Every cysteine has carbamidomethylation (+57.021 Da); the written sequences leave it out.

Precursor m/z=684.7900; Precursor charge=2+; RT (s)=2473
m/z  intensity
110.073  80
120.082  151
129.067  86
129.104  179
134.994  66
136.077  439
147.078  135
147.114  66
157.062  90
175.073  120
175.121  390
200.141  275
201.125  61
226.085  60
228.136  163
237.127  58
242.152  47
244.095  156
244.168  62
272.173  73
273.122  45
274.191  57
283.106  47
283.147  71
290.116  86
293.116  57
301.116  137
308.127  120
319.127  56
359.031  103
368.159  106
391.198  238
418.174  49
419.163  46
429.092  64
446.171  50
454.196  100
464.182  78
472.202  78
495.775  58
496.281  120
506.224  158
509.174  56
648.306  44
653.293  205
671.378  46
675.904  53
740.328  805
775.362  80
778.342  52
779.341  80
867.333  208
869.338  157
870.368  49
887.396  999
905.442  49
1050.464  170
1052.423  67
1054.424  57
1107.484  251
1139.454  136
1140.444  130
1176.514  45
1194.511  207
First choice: SSSGYFSFDTDR - very likely, 90%
PTMs: none; Monoisotopic mass: 1367.5630 Da; Precursor error: +1.8 ppm; Order not shown by the fragments: T10-D11
Ion assignments: 887.396 is y(7); 740.328 is y(6); 136.077 is immonium Y; 175.121 is y(1); 1107.484 is y(9); 391.198 is y(3); 1194.511 is y(10); 653.293 is y(5); 1050.464 is y(8); 506.224 is y(4); 244.095 is b(3)-H2O; 120.082 is immonium F; 301.116 is b(4)-H2O; 147.078 is a(2); 308.127 is int(SGY); 175.073 is b(2); 157.062 is b(2)-H2O; 290.116 is int(SGY-H2O); 464.182 is b(5)-H2O; 319.127 is b(4); 870.368 is y(7)-NH3; 273.122 is y(2)-NH3; 1176.514 is y(10)-H2O

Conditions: The sample material stems from Homo sapiens. Cleavage enzyme: trypsin. MS/MS fragmentation: HCD.